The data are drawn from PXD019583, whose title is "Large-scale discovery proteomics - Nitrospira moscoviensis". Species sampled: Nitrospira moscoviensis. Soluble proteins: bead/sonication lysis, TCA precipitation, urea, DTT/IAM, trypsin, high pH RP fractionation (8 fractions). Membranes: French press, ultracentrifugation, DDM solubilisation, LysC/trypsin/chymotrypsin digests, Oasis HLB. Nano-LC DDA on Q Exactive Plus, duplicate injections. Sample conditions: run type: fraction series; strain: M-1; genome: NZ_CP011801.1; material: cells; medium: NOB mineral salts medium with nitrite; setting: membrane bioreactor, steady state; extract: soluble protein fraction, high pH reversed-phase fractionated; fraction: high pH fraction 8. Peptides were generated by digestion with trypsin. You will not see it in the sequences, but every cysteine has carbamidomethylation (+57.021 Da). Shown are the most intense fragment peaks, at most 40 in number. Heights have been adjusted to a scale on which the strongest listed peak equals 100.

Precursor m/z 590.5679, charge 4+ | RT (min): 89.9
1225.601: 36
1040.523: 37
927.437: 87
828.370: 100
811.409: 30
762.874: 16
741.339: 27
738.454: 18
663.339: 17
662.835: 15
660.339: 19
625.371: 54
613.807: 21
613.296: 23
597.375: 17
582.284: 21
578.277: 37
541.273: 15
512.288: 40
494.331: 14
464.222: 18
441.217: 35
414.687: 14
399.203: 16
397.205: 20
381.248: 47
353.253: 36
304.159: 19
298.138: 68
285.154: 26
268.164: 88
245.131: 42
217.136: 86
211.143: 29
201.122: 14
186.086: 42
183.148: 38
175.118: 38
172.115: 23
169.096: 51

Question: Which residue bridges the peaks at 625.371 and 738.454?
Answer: The residue mass of leucine or isoleucine (L/I) is 113.084, which matches the gap of 113.083.

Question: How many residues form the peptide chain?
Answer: 21 residues long.

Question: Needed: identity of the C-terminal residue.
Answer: Arginine, written R.

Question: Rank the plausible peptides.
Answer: {"MILPLGLPAEVGQIVSYHHER": "99%"}

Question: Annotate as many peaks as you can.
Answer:
y1 +R: 175.118
y2 +E: 304.159
y3 +H: 441.217
y4 +H: 578.277
y5 +Y: 741.339
y6 +S: 828.370
y6²⁺: 414.687
y7 +V: 927.437
y7²⁺: 464.222
y8 +I: 1040.523
y10 +GQ: 1225.601
y11²⁺ +V: 662.835
y13²⁺ +AE: 762.874
y14²⁺ +P: 811.409
y14³⁺: 541.273
b2 +MI: 245.131
b6: 625.371
b7 +L: 738.454
a2: 217.136
a6: 597.375
PA internal: 169.096
LP-CO internal: 183.148
GQ internal: 186.086
LP internal: 211.143
PLG internal: 268.164
VGQ internal: 285.154
PAE internal: 298.138
LPLG internal: 381.248
PAEV internal: 397.205
PAEVGQ internal: 582.284
y11²⁺ iso1: 663.339

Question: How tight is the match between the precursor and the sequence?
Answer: -3.9 ppm, based on a calculated m/z of 590.5702.